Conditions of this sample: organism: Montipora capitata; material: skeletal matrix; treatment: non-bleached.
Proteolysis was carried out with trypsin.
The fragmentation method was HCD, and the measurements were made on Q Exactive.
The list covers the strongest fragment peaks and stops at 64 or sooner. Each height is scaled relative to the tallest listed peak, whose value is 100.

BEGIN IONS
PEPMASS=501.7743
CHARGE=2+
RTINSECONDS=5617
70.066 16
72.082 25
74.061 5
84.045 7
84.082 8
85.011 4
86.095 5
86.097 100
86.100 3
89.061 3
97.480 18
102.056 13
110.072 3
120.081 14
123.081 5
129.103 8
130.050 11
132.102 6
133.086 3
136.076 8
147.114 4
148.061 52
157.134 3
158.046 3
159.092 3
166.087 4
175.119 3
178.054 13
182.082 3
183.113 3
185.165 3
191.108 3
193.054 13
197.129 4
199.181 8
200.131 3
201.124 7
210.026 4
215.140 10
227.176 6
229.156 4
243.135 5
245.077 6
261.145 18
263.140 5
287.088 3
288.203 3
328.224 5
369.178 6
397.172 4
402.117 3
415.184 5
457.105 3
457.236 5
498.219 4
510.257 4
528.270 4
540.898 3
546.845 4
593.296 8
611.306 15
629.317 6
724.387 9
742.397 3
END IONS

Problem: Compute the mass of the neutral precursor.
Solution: The calculation (m/z − 1.00728) × 2 returns 1001.534 Da.

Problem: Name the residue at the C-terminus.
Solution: Glutamate [E].

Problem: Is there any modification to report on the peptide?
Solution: No.

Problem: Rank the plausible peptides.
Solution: EGDILTLLE 99%

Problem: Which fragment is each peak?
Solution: y1+ (148.061), y2+ (261.145), b4+ (415.184), b5+ (528.270), b6+ (629.317), b7+ (742.397), y1-H2O+ (130.050), y2-H2O+ (243.135), b4-H2O+ (397.172), b5-H2O+ (510.257), b6-H2O+ (611.306), b7-H2O+ (724.387), a1+ (102.056), internal LT-H2O (197.129), internal IL-CO (199.181), internal LT (215.140), internal IL (227.176), internal ILT (328.224), T immonium (74.061), E-H2O immonium (84.045), L/I immonium (86.097)

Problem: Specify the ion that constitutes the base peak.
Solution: Peak at m/z 86.097, assigned L/I immonium: the immonium ion of leucine or isoleucine.

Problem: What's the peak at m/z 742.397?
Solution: You are looking at b7+ at m/z 742.397, which corresponds to the first 7 residues (EGDILTL), charge 1+.

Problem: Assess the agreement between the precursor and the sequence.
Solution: The calculated m/z is 501.7713, so the error is +5.9 ppm.

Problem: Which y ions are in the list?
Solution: y1 and y2.